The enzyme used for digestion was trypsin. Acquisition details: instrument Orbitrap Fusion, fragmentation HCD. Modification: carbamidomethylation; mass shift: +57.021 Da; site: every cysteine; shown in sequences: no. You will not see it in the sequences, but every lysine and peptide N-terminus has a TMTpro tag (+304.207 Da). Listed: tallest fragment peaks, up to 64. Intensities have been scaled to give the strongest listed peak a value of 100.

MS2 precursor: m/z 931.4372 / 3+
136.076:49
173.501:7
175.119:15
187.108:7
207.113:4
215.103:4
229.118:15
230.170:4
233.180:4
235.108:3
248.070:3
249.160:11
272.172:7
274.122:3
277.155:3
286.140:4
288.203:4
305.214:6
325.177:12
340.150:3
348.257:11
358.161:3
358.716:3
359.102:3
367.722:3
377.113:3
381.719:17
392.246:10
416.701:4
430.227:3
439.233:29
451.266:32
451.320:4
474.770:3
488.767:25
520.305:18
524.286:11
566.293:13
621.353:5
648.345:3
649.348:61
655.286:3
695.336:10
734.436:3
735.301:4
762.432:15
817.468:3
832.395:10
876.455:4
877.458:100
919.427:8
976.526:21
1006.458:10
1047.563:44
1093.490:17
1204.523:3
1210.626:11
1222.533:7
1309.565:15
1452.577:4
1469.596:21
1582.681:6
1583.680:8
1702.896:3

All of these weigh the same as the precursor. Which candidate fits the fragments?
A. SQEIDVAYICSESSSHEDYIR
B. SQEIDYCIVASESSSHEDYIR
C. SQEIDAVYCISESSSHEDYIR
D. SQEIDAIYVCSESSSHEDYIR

Answer: A
Matches among the b and y ions: 24 for A, 18 for B, 21 for C and 20 for D.

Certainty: 99%
Peak annotations:
mz,ion
877.46,b5
649.35,b3
136.08,immonium Y
1047.56,b7
451.27,y3
976.53,b6
1469.60,y12
520.31,b2
1093.49,y9
762.43,b4
175.12,y1
1309.57,y11
229.12,internal ID
566.29,y4
1210.63,b8
249.16,internal YI-CO
695.34,y5
1006.46,y8
832.40,y6
392.25,b1
919.43,y7
1583.68,y13 M+1
187.11,internal DV-CO
1222.53,y10
1582.68,y13
305.21,cleaved tag
621.35,a3
207.11,internal AY-CO
416.70,y6^2+
288.20,y2
1452.58,y12-NH3
215.10,internal DV
286.14,internal DVA
735.30,y12^2+
734.44,a4
248.07,internal CS
235.11,internal AY
358.16,internal EID
277.16,internal YI
1204.52,y10-H2O
359.10,internal CSE-H2O
655.29,y11^2+
274.12,internal IC
340.15,internal EID-H2O
377.11,internal CSE